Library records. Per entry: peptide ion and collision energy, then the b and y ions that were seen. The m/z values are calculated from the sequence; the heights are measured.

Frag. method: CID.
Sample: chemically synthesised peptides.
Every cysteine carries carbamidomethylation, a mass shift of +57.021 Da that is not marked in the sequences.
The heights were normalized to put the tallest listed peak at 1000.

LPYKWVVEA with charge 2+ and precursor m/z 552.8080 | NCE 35
m/z 211.144; i 50; assignment b2
m/z 219.098; i 100; assignment y2
m/z 318.166; i 70; assignment y3
m/z 374.207; i 20; assignment b3
m/z 394.229; i 10; assignment b6++
m/z 417.234; i 10; assignment y4
m/z 443.763; i 110; assignment b7++
m/z 447.740; i 30; assignment y7++
m/z 496.266; i 970; assignment y8++
m/z 502.302; i 40; assignment b4
m/z 508.284; i 1000; assignment b8++
m/z 603.314; i 30; assignment y5
m/z 688.382; i 20; assignment b5
m/z 731.409; i 50; assignment y6
m/z 787.450; i 190; assignment b6
m/z 886.519; i 660; assignment b7
m/z 894.472; i 210; assignment y7
m/z 991.525; i 60; assignment y8
m/z 1015.561; i 30; assignment b8

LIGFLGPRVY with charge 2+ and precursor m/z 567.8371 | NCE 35
m/z 182.081; i 70; assignment y1
m/z 227.175; i 150; assignment b2
m/z 281.150; i 30; assignment y2
m/z 284.197; i 80; assignment b3
m/z 296.166; i 10; assignment y5++
m/z 352.708; i 20; assignment y6++
m/z 426.242; i 20; assignment y7++
m/z 427.766; i 40; assignment b8++
m/z 431.265; i 360; assignment b4
m/z 437.251; i 20; assignment y3
m/z 454.753; i 120; assignment y8++
m/z 477.300; i 280; assignment b9++
m/z 511.295; i 70; assignment y9++
m/z 534.303; i 280; assignment y4
m/z 544.349; i 400; assignment b5
m/z 591.325; i 1000; assignment y5
m/z 601.371; i 120; assignment b6
m/z 704.409; i 610; assignment y6
m/z 851.477; i 70; assignment y7
m/z 854.525; i 60; assignment b8
m/z 908.499; i 870; assignment y8
m/z 953.593; i 190; assignment b9
m/z 1021.583; i 20; assignment y9

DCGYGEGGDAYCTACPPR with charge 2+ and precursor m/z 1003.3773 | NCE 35
m/z 333.086; i 60; assignment b3
m/z 369.224; i 720; assignment y3
m/z 496.150; i 80; assignment b4
m/z 529.255; i 500; assignment y4
m/z 553.171; i 40; assignment b5
m/z 600.292; i 180; assignment y5
m/z 682.214; i 190; assignment b6
m/z 701.340; i 340; assignment y6
m/z 739.235; i 50; assignment b7
m/z 755.806; i 70; assignment y14++
m/z 796.257; i 40; assignment b8
m/z 837.338; i 120; assignment y15++
m/z 861.371; i 830; assignment y7
m/z 865.849; i 400; assignment y16++
m/z 911.284; i 190; assignment b9
m/z 945.864; i 110; assignment y17++
m/z 982.321; i 190; assignment b10
m/z 1024.434; i 530; assignment y8
m/z 1095.471; i 380; assignment y9
m/z 1145.384; i 340; assignment b11
m/z 1210.498; i 140; assignment y10
m/z 1267.519; i 230; assignment y11
m/z 1305.415; i 180; assignment b12
m/z 1324.541; i 820; assignment y12
m/z 1406.462; i 90; assignment b13
m/z 1453.583; i 140; assignment y13
m/z 1477.500; i 350; assignment b14
m/z 1510.605; i 570; assignment y14
m/z 1637.530; i 1000; assignment b15
m/z 1673.668; i 20; assignment y15
m/z 1730.690; i 30; assignment y16
m/z 1734.583; i 20; assignment b16

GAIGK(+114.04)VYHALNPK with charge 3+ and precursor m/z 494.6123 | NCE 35
m/z 242.150; i 20; assignment b3
m/z 340.198; i 20; assignment y6++
m/z 421.730; i 40; assignment y7++
m/z 471.293; i 50; assignment y4
m/z 541.309; i 10; assignment b5
m/z 542.330; i 20; assignment y5
m/z 592.333; i 100; assignment y9++
m/z 619.836; i 20; assignment b11++
m/z 620.844; i 1000; assignment y10++
m/z 640.378; i 10; assignment b6
m/z 677.385; i 220; assignment y11++

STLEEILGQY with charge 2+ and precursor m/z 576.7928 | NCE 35
m/z 182.081; i 150; assignment y1
m/z 302.171; i 20; assignment b3
m/z 310.140; i 40; assignment y2
m/z 367.161; i 380; assignment y3
m/z 431.214; i 160; assignment b4
m/z 480.245; i 1000; assignment y4
m/z 560.256; i 670; assignment b5
m/z 593.329; i 680; assignment y5
m/z 673.340; i 960; assignment b6
m/z 722.372; i 200; assignment y6
m/z 786.424; i 680; assignment b7
m/z 843.446; i 60; assignment b8
m/z 851.415; i 30; assignment y7
m/z 971.504; i 370; assignment b9

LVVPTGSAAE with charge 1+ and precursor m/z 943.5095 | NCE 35
m/z 434.188; i 10; assignment y5
m/z 535.236; i 20; assignment y6
m/z 567.350; i 20; assignment b6
m/z 632.289; i 1000; assignment y7
m/z 654.382; i 50; assignment b7
m/z 725.419; i 240; assignment b8
m/z 731.357; i 260; assignment y8
m/z 796.456; i 380; assignment b9
m/z 830.425; i 10; assignment y9

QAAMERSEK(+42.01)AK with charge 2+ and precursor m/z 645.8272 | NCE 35
m/z 200.103; i 150; assignment b2
m/z 218.150; i 330; assignment y2
m/z 271.140; i 170; assignment b3
m/z 344.166; i 10; assignment b6++
m/z 380.719; i 160; assignment y6++
m/z 387.682; i 30; assignment b7++
m/z 388.255; i 820; assignment y3
m/z 402.181; i 50; assignment b4
m/z 445.241; i 50; assignment y7++
m/z 452.203; i 10; assignment b8++
m/z 510.761; i 70; assignment y8++
m/z 517.298; i 140; assignment y4
m/z 531.223; i 210; assignment b5
m/z 537.256; i 340; assignment b9++
m/z 546.279; i 730; assignment y9++
m/z 572.774; i 610; assignment b10++
m/z 581.798; i 480; assignment y10++
m/z 604.330; i 470; assignment y5
m/z 687.324; i 110; assignment b6
m/z 760.431; i 600; assignment y6
m/z 774.356; i 100; assignment b7
m/z 889.474; i 250; assignment y7
m/z 903.399; i 990; assignment b8
m/z 1020.514; i 330; assignment y8
m/z 1073.504; i 860; assignment b9
m/z 1091.551; i 520; assignment y9
m/z 1144.542; i 1000; assignment b10
m/z 1162.589; i 300; assignment y10

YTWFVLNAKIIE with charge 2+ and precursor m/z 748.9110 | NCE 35
m/z 261.145; i 200; assignment y2
m/z 265.118; i 10; assignment b2
m/z 344.205; i 10; assignment y6++
m/z 374.229; i 40; assignment y3
m/z 451.198; i 30; assignment b3
m/z 502.324; i 120; assignment y4
m/z 523.816; i 10; assignment y9++
m/z 562.300; i 70; assignment b9++
m/z 573.361; i 80; assignment y5
m/z 598.266; i 90; assignment b4
m/z 616.856; i 190; assignment y10++
m/z 618.842; i 500; assignment b10++
m/z 667.379; i 120; assignment y11++
m/z 675.384; i 910; assignment b11++
m/z 687.404; i 300; assignment y6
m/z 697.334; i 460; assignment b5
m/z 800.488; i 360; assignment y7
m/z 810.419; i 160; assignment b6
m/z 899.556; i 160; assignment y8
m/z 924.461; i 60; assignment b7
m/z 995.499; i 110; assignment b8
m/z 1046.625; i 140; assignment y9
m/z 1123.594; i 170; assignment b9
m/z 1232.704; i 70; assignment y10
m/z 1236.678; i 1000; assignment b10
m/z 1333.751; i 20; assignment y11
m/z 1349.762; i 250; assignment b11

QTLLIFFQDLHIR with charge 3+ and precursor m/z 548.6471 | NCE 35
m/z 269.677; i 38; assignment y4++
m/z 288.203; i 77; assignment y2
m/z 391.219; i 77; assignment y6++
m/z 425.262; i 77; assignment y3
m/z 464.754; i 269; assignment y7++
m/z 538.346; i 1000; assignment y4
m/z 594.830; i 885; assignment y9++
m/z 651.372; i 269; assignment y10++
m/z 653.373; i 115; assignment y5
m/z 707.914; i 308; assignment y11++
m/z 781.432; i 77; assignment y6

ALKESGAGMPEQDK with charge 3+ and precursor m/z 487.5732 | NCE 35
m/z 308.650; i 410; assignment y5++
m/z 313.223; i 40; assignment b3
m/z 329.182; i 10; assignment b7++
m/z 357.693; i 30; assignment b8++
m/z 374.171; i 30; assignment y6++
m/z 402.681; i 50; assignment y7++
m/z 423.213; i 690; assignment b9++
m/z 471.739; i 20; assignment b10++
m/z 519.241; i 10; assignment y4
m/z 586.320; i 10; assignment b6
m/z 600.290; i 20; assignment b12++
m/z 616.294; i 1000; assignment y5
m/z 638.796; i 80; assignment y12++
m/z 657.357; i 50; assignment b7
m/z 714.378; i 140; assignment b8
m/z 747.334; i 20; assignment y6
m/z 804.356; i 20; assignment y7
m/z 845.419; i 170; assignment b9